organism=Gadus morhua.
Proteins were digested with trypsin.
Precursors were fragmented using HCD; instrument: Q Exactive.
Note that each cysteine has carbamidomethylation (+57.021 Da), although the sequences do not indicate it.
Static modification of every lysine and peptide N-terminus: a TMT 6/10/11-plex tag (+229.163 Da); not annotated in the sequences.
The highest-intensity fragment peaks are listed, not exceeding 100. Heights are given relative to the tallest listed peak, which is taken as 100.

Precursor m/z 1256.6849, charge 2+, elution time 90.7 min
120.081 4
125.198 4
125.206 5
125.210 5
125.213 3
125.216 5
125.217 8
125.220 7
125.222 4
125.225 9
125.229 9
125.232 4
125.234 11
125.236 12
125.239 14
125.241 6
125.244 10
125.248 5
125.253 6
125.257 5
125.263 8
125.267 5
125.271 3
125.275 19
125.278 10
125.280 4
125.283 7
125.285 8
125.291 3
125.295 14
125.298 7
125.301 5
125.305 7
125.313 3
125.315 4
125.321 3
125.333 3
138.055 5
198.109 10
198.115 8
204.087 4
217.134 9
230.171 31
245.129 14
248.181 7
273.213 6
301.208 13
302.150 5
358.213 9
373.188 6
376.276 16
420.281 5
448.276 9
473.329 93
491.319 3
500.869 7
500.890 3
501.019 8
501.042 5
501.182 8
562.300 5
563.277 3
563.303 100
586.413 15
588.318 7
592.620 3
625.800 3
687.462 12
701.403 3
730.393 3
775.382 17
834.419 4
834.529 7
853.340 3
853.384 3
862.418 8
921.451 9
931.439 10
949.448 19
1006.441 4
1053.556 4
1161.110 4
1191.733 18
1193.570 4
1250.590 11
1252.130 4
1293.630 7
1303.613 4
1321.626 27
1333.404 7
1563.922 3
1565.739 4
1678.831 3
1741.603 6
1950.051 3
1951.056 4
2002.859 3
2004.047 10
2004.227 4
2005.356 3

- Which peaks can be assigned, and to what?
  120.081 [imm(F)] | 217.134 [PF-CO internal] | 230.171 [tag ion] | 245.129 [PF internal] | 273.213 [a1] | 301.208 [b1] | 302.150 [PFG internal] | 358.213 [PFL internal] | 373.188 [PFGA internal] | 376.276 [y1] | 420.281 [a2] | 448.276 [b2] | 473.329 [y2] | 563.303 [b3] | 586.413 [y3] | 687.462 [y4] | 775.382 [b5] | 834.419 [a6] | 834.529 [y5] | 862.418 [b6] | 921.451 [a7] | 931.439 [b7-H2O] | 949.448 [b7] | 1191.733 [y8] | 1193.570 [b9] | 1250.590 [b10] | 1293.630 [a11] | 1303.613 [b11-H2O] | 1321.626 [b11] | 1563.922 [y12] | 1565.739 [b13] | 1678.831 [b14] | 1950.051 [y16] | 1951.056 [y16 13C]

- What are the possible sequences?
  AFDPDSSPFGAPFLFTLPK (very strong, 99%)